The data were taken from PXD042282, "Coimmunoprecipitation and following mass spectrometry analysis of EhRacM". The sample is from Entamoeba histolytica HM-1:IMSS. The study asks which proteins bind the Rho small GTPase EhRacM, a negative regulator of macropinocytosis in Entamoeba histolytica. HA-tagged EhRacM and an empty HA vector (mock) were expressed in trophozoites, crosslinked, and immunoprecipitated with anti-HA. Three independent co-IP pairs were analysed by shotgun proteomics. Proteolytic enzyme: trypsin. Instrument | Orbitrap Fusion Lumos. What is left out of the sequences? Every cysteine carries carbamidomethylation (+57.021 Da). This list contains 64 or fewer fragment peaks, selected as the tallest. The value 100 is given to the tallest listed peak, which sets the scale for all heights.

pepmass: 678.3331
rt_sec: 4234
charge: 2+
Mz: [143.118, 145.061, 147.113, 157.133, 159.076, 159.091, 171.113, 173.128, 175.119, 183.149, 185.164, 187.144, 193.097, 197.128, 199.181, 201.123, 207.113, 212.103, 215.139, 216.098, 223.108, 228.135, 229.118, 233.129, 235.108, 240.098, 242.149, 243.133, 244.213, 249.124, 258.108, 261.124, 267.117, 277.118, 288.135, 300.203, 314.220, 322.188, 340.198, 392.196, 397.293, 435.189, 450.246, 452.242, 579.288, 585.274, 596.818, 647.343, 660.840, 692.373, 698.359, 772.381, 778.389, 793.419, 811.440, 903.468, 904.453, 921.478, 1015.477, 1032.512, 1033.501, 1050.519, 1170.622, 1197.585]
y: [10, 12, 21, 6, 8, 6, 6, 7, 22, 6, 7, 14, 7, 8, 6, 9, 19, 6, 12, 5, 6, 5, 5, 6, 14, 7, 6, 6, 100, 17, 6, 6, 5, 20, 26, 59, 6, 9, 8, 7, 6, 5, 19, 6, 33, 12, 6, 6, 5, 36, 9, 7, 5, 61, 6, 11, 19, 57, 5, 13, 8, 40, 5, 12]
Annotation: y1 175.119, y2 322.188, y3 450.246, y4 579.288, y5 692.373, y6 793.419, y7 921.478, y8 1050.519, y9 1197.585, b2 159.076, b4 435.189, y7-H2O 903.468, y7-NH3 904.453, y7-H2O^2 452.242, y8-H2O 1032.512, y8-NH3 1033.501, b3-H2O 288.135, int. TL-CO 187.144, int. TL-H2O 197.128, int. SF-CO 207.113, int. TL 215.139, int. SF 235.108, int. EQ-H2O 240.098, int. LE 243.133, int. FE-CO 249.124, int. EQ 258.108, int. FE 277.118
Candidate: ASFEQTLEQFR (almost certain)
PTMs: none
Molecular formula: C60H90N16O20
Precursor error: -0.1 ppm
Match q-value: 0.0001
From protein: DNA-directed RNA polymerase subunit (EHI_121760, A0A8U0WPB3)
Position in protein: 1429-1439
Order not shown by the fragments: A1-S2